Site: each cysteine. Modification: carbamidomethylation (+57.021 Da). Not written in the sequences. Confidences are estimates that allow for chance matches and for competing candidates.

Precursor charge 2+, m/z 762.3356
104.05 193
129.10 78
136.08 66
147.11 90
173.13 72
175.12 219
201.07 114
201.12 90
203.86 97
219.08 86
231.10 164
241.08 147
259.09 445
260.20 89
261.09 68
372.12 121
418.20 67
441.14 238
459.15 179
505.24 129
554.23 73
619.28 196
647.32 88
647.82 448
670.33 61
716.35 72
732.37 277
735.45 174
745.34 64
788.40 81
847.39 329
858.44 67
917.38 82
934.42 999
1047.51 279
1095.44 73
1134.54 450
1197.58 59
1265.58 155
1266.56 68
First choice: EEMSLSDLNSQDR (confident, 99%)
Precursor mass error: -0.2 ppm | Backbone bonds with an ion: 10 of 12 | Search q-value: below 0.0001
Marked peaks: 104.05 (imm M), 173.13 (internal SL-CO), 175.12 (y1), 201.07 (internal MS-H2O), 201.12 (internal SL), 219.08 (internal MS), 231.10 (a2), 241.08 (b2-H2O), 259.09 (b2), 261.09 (internal EM), 372.12 (b3-H2O), 418.20 (y3), 459.15 (b4-H2O), 505.24 (y4), 619.28 (y5), 732.37 (y6), 847.39 (y7), 934.42 (y8), 1047.51 (y9), 1134.54 (y10), 1265.58 (y11)

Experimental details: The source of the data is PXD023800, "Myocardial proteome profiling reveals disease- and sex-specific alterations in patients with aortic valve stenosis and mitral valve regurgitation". Material from Homo sapiens was analysed. Sample details: run type: pooled QC; method: Q Exactive HF-X, label-free data-dependent acquisition, unfractionated. Peptides were produced with trypsin as the protease. The spectra were recorded with HCD fragmentation.